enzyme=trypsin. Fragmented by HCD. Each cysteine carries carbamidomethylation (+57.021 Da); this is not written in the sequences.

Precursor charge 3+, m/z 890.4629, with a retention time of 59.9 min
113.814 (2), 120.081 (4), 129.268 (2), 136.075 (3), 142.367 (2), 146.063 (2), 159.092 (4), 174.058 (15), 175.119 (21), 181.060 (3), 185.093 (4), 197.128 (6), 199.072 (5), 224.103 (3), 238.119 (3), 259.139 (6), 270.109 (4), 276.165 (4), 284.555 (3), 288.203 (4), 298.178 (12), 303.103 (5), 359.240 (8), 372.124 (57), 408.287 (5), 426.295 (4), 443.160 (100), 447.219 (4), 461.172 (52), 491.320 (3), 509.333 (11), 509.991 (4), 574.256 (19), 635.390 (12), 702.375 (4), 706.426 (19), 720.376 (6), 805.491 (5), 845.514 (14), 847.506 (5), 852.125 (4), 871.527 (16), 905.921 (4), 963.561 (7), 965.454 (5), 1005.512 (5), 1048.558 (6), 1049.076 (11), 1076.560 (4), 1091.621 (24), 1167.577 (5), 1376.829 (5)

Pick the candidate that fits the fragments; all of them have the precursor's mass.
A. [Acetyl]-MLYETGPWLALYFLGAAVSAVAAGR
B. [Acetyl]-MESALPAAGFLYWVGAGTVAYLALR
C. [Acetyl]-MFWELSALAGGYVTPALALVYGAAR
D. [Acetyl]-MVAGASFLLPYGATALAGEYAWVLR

B, [Acetyl]-MESALPAAGFLYWVGAGTVAYLALR.

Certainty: very high, 99%
Assignments: 120.081 [immonium F], 136.075 [immonium Y], 146.063 [a1+], 159.092 [immonium W], 174.058 [b1+], 175.119 [y1+], 288.203 [y2+], 303.103 [b2+], 359.240 [y3+], 372.124 [b3-H2O+], 443.160 [b4-H2O+], 461.172 [b4+], 574.256 [b5+], 635.390 [y5+], 706.426 [y6+], 805.491 [y7+], 963.561 [y9+], 1048.558 [y20++], 1091.621 [y11+]